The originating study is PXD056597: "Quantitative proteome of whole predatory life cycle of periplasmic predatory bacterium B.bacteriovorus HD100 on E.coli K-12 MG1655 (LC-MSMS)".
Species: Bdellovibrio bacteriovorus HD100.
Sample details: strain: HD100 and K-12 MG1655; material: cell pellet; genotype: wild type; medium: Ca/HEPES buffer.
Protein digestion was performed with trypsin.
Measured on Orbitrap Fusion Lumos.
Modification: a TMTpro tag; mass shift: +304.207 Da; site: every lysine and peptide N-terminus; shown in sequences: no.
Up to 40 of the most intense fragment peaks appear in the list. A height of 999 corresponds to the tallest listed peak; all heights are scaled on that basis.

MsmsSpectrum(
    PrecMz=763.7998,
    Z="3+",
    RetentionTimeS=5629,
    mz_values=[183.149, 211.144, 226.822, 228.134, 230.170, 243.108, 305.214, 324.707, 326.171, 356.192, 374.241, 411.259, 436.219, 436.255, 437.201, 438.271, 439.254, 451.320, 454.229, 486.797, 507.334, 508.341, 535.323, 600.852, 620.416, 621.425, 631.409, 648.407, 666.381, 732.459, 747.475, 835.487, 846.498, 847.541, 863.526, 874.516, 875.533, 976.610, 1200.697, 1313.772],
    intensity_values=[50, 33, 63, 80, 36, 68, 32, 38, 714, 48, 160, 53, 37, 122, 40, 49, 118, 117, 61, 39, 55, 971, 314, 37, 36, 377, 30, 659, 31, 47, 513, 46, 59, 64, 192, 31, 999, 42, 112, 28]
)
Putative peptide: MVIVQPLDLLNQIGK (confident)
Modified residues: only the fixed ones; Elemental formula: C92[13C]14H183N21[15N]4O27S; Theoretical neutral mass: 2288.3787 Da; Error: -0.5 ppm; Bonds covered: 11 of 14; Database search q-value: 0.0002; Protein match: Small ribosomal subunit protein uS9 (rpsI, Q6MQH4); Location: 48-62; Precursor neutral mass: 2288.378 Da
Assigned peaks: y1 +K 451.320, y2 +G 508.341, y3 +I 621.425, y5 +NQ 863.526, y6 +L 976.610, b1 +M 436.255, b2 +V 535.323, b3 +I 648.407, b4 +V 747.475, b5 +Q 875.533, b8 +PLD 1200.697, b9 +L 1313.772, y4-NH3 732.459, y5-NH3 846.498, a3 620.416, a5 847.541, internal PL-CO 183.149, internal PL 211.144, internal VQ 228.134, internal NQ 243.108, internal PLD 326.171, internal LNQ 356.192, internal IVQP 438.271, internal PLDL 439.254, internal QPLD 454.229, internal PLDLLN 666.381, whole tag 305.214